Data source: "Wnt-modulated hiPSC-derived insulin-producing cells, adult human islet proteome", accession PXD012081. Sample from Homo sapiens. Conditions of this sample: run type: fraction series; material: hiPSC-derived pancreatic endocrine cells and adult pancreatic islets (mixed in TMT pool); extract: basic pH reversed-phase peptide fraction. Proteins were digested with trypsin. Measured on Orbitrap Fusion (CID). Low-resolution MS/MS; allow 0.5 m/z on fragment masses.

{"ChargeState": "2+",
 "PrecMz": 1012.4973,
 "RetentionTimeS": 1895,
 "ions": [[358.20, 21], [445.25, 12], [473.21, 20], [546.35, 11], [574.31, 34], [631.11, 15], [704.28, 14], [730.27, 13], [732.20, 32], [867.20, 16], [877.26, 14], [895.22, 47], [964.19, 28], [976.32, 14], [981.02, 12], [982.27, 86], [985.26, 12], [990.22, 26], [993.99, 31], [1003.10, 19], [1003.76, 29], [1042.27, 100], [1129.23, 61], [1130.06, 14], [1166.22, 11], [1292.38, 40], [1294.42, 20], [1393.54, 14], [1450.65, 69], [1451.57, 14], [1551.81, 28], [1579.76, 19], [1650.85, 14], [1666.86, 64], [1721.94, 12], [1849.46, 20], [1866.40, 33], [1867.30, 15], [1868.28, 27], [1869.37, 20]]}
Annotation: {"358.20": "b1", "445.25": "b2", "473.21": "y5 or y9 2+", "546.35": "a3", "574.31": "b3", "631.11": "b4", "704.28": "a5", "730.27": "y7", "732.20": "b5", "867.20": "a6", "877.26": "b6-H2O", "895.22": "b6", "964.19": "b7-H2O", "982.27": "b7", "1003.10": "parent-H2O 2+", "1042.27": "y10", "1129.23": "y11", "1130.06": "y11 isotope", "1166.22": "b9", "1292.38": "y12", "1294.42": "b10", "1393.54": "y13", "1450.65": "y14", "1451.57": "y14 isotope", "1579.76": "y15", "1650.85": "b13", "1666.86": "y16", "1849.46": "b16"}
Proposed peptides: {"(+229.16)-QSEGTYSPSQQEVAGAR": "99%"}
Modified residues: a TMT 6/10/11-plex tag on the N-terminus
Taxon: Homo sapiens
Measured neutral mass: 2022.980 Da
Order taken from the database: P8-S9, Q11-V13, A14-A16